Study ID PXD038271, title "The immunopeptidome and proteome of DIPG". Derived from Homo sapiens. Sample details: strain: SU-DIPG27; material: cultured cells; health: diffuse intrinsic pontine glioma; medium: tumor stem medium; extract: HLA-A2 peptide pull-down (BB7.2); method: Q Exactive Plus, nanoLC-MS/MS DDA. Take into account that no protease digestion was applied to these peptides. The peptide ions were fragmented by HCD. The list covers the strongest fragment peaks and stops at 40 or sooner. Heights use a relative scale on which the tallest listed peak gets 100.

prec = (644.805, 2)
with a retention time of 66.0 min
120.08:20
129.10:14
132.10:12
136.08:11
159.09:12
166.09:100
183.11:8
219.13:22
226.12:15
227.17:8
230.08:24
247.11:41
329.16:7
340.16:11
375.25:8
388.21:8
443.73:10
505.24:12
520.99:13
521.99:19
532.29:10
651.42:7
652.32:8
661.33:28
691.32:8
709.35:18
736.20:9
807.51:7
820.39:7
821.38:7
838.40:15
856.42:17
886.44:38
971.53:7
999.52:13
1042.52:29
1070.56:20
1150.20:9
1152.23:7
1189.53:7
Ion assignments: 652.32 y6 | 709.35 y7 +G | 856.42 y8 +F | 1042.52 y9 +W | 1189.53 y10 +M[Oxidation] | 247.11 b2 +VM[Oxidation] | 838.40 y8-H2O | 183.11 b2-CH4SO | 120.08 immonium F | 159.09 immonium W
Candidate sequences:
#1 VM[Oxidation]WFGDGKFSV - 99%
Elemental formula: C61H85N13O16S
Cleavages seen: 5 of 10
Protein match: DNA (cytosine-5)-methyltransferase 3A (DNMT3A, Q9Y6K1)